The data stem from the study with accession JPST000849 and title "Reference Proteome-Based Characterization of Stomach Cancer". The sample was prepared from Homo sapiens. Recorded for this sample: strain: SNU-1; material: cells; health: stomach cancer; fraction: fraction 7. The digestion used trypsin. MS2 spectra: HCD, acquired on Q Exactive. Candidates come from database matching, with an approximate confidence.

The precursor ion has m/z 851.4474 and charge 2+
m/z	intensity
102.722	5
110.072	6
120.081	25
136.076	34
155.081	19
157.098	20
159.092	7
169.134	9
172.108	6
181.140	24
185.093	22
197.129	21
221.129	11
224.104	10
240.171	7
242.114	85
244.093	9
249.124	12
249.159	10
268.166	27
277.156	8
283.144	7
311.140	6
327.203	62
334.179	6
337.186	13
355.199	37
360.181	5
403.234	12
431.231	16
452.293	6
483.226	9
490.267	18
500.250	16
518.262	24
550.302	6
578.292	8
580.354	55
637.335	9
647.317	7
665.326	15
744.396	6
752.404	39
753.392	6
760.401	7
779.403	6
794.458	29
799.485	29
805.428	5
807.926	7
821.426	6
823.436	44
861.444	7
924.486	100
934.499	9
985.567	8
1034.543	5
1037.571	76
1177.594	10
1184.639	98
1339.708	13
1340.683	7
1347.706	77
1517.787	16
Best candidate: SPGLYFLTAGDQGTLR[+6.0201] - very strong
Mods: a heavy SILAC label on R16
Theoretical neutral mass: 1700.8829 Da
Mass error: -1.6 ppm
Matched intensity: 79%
Cleavages seen: 12 of 15
Source protein: Transducin beta-like protein 3 (TBL3, Q12788)
Protein positions: 257-272
Order not shown by the fragments: G10-D11, G13-L15
Fragment matches: 181.14 y1, 452.29 y4, 580.35 y5, 752.40 y7, 823.44 y8, 924.49 y9, 1037.57 y10, 1184.64 y11, 1347.71 y12, 807.93 y15^2, 185.09 b2, 242.11 b3, 355.20 b4, 518.26 b5, 665.33 b6, 805.43 y8-H2O, 224.10 b3-H2O, 337.19 b4-H2O, 500.25 b5-H2O, 647.32 b6-H2O, 760.40 b7-H2O, 861.44 b8-H2O, 157.10 a2, 327.20 a4, 490.27 a5, 637.34 a6, 155.08 int. PG, 244.09 int. DQ, 249.16 int. LY-CO, 268.17 int. PGL, 277.16 int. LY, 283.14 int. YF-CO, 311.14 int. YF, 334.18 int. GLY, 431.23 int. PGLY, 120.08 imm(F), 136.08 imm(Y)